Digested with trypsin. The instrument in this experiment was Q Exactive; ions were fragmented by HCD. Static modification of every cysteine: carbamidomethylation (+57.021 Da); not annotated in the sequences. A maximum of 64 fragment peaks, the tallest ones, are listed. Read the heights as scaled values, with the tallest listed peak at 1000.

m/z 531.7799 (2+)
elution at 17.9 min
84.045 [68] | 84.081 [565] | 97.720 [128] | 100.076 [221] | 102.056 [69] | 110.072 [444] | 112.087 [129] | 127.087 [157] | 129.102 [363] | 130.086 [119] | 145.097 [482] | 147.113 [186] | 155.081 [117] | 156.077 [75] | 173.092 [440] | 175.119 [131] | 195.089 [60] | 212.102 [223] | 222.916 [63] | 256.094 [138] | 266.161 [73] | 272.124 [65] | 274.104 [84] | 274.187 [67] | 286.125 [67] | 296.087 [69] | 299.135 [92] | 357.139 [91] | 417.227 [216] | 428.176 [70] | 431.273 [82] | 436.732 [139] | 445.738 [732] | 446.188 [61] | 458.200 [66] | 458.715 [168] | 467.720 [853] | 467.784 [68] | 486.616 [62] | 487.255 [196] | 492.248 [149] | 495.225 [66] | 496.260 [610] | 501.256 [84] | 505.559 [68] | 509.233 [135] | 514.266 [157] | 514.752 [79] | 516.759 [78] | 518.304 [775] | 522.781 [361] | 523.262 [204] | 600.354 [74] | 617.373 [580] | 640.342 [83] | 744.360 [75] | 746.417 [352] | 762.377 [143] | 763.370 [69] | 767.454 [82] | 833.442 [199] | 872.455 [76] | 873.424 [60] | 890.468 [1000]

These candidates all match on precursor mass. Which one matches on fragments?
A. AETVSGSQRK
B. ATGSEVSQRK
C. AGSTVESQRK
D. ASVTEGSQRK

B, sequence ATGSEVSQRK. Compare the matched b and y ions: 4 for A, 12 for B, 5 for C and 4 for D.

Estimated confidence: 0.99
Peak assignments:
- 84.05: Imm-E-H2O
- 84.08: Imm-K-NH3
- 102.06: Imm-E
- 112.09: Imm-R-NH3
- 129.10: y1-H2O
- 130.09: y1-NH3
- 145.10: a2
- 147.11: y1
- 155.08: b2-H2O
- 173.09: b2
- 212.10: b3-H2O
- 256.09: internal GSE-H2O
- 274.10: internal GSE
- 299.14: b4-H2O
- 417.23: y7 2+
- 428.18: b5-H2O
- 431.27: y3
- 436.73: y8-H2O 2+
- 445.74: y8 2+
- 446.19: b5
- 487.26: y9-H2O 2+
- 496.26: y9 2+
- 518.30: y4
- 523.26: prec-NH3 2+
- 617.37: y5
- 746.42: y6
- 833.44: y7
- 872.46: y8-H2O
- 890.47: y8